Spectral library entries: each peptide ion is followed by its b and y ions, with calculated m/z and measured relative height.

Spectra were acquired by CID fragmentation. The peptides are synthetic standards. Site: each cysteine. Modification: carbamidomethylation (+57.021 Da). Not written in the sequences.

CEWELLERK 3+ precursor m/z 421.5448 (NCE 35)
147.113:4 = y(1)
152.111:5 = y(2)++
216.632:2 = y(3)++
273.174:13 = y(4)++
290.081:10 = b(2)
303.214:7 = y(2)
329.716:37 = y(5)++
394.237:11 = y(6)++
432.257:18 = y(3)
476.160:5 = b(3)
487.277:100 = y(7)++
545.341:20 = y(4)
551.798:7 = y(8)++
558.761:4 = b(8)++
605.202:16 = b(4)
658.425:4 = y(5)
718.286:8 = b(5)
960.413:1 = b(7)

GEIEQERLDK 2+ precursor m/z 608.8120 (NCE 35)
187.071:17 = b(2)
262.140:9 = y(2)
300.155:7 = b(3)
375.224:5 = y(3)
394.717:5 = y(6)++
421.704:1 = b(7)++
429.198:6 = b(4)
459.238:12 = y(7)++
478.246:1 = b(8)++
515.780:100 = y(8)++
531.325:25 = y(4)
535.759:5 = b(9)++
557.257:5 = b(5)
580.301:15 = y(9)++
660.367:18 = y(5)
686.299:6 = b(6)
788.426:30 = y(6)
842.400:12 = b(7)
917.469:23 = y(7)
955.484:11 = b(8)
1030.553:6 = y(8)
1070.511:37 = b(9)

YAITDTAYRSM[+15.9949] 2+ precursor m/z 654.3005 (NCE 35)
235.108:18 = b(2)
253.085:9 = y(2)
348.192:18 = b(3)
409.186:55 = y(3)
449.239:18 = b(4)
528.261:18 = b(9)++
537.250:55 = y(9)++
564.266:27 = b(5)
571.777:55 = b(10)++
572.250:100 = y(4)
643.287:36 = y(5)
665.314:9 = b(6)
736.351:27 = b(7)
744.334:36 = y(6)
859.361:82 = y(7)
899.415:36 = b(8)
960.409:91 = y(8)
1055.516:45 = b(9)
1073.493:27 = y(9)
1142.548:27 = b(10)
1144.530:9 = y(10)

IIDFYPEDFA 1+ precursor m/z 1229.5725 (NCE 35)
489.271:14 = b(4)
578.246:100 = y(5)
652.334:12 = b(5)
741.309:13 = y(6)
878.429:9 = b(7)
888.377:9 = y(7)
993.456:14 = b(8)
1003.404:2 = y(8)
1116.488:2 = y(9)
1140.525:57 = b(9)

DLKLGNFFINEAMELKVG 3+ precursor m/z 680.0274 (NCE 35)
303.203:6 = y(3)
416.287:3 = y(4)
468.253:2 = b(8)++
524.795:3 = b(9)++
527.319:1 = b(5)
545.329:8 = y(5)
552.292:1 = y(10)++
581.816:1 = b(10)++
641.362:3 = b(6)
646.338:7 = b(11)++
747.407:5 = y(7)
788.430:2 = b(7)
811.898:6 = b(14)++
868.440:37 = b(15)++
876.450:5 = y(8)
905.482:1 = y(16)++
932.487:100 = b(16)++
935.499:3 = b(8)
982.021:2 = b(17)++
990.492:1 = y(9)
1048.583:1 = b(9)

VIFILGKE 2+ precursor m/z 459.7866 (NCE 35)
148.060:7 = y(1)
213.160:33 = b(2)
276.155:3 = y(2)
333.177:34 = y(3)
353.710:6 = y(6)++
360.228:14 = b(3)
386.260:6 = b(7)++
446.261:19 = y(4)
473.312:12 = b(4)
559.345:14 = y(5)
586.396:28 = b(5)
643.418:5 = b(6)
706.413:100 = y(6)
771.513:22 = b(7)

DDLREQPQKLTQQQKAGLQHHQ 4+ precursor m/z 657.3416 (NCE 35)
284.135:10 = y(2)
395.701:3 = y(7)++
421.194:3 = y(3)
500.246:3 = b(4)
527.606:10 = b(13)+++
549.253:8 = y(4)
591.655:8 = y(15)+++
612.323:13 = b(10)++
624.006:21 = y(16)+++
629.289:21 = b(5)
636.669:13 = b(16)+++
662.337:3 = y(5)
666.692:3 = y(17)+++
693.371:5 = b(18)+++
702.361:21 = y(12)++
709.707:3 = y(18)+++
719.358:18 = y(6)
726.876:5 = b(12)++
736.057:5 = b(19)+++
757.348:33 = b(6)
758.903:31 = y(13)++
761.740:3 = y(19)+++
781.744:100 = b(20)+++
790.395:28 = y(7)
799.435:5 = y(20)+++
822.950:23 = y(14)++
827.430:44 = b(21)+++
854.934:10 = b(14)++
918.490:10 = y(8)
935.506:5 = y(16)++
982.459:10 = b(8)
983.011:8 = b(17)++
1103.582:3 = b(19)++

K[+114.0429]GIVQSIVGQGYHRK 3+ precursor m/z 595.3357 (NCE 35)
220.640:2 = y(3)++
256.663:1 = b(4)++
300.167:10 = b(2)
302.172:3 = y(4)++
303.214:6 = y(2)
330.682:4 = y(5)++
364.208:2 = b(6)++
394.712:2 = y(6)++
413.251:29 = b(3)
420.751:3 = b(7)++
423.222:26 = y(7)++
440.273:11 = y(3)
470.285:6 = b(8)++
472.757:21 = y(8)++
498.795:4 = b(9)++
512.319:18 = b(4)
529.299:12 = y(9)++
562.825:11 = b(10)++
572.815:38 = y(10)++
603.336:7 = y(4)
636.844:36 = y(11)++
640.378:9 = b(5)
660.358:24 = y(5)
686.378:88 = y(12)++
727.410:12 = b(6)
741.397:10 = b(13)++
742.920:100 = y(13)++
771.431:63 = y(14)++
788.416:9 = y(6)
819.447:13 = b(14)++
840.494:16 = b(7)
845.438:29 = y(7)
939.562:9 = b(8)
944.506:14 = y(8)
996.584:2 = b(9)
1124.642:2 = b(10)
1144.622:2 = y(10)

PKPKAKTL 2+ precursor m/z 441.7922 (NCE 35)
226.155:37 = b(2)
233.150:3 = y(2)
325.721:5 = b(6)++
329.218:3 = y(6)++
361.245:1 = y(3)
376.245:8 = b(7)++
393.266:4 = y(7)++
432.282:24 = y(4)
560.377:1 = y(5)
650.435:8 = b(6)
657.429:100 = y(6)

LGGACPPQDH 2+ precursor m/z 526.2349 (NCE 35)
171.113:2 = b(2)
228.134:4 = b(3)
271.104:10 = y(2)
297.138:3 = y(5)++
299.171:7 = b(4)
377.153:11 = y(6)++
441.182:10 = y(8)++
459.202:39 = b(5)
469.693:9 = y(9)++
496.215:28 = y(4)
556.255:2 = b(6)
593.268:100 = y(5)
653.308:1 = b(7)
753.298:29 = y(6)
781.366:1 = b(8)
824.336:2 = y(7)
881.357:4 = y(8)
896.393:4 = b(9)
938.378:4 = y(9)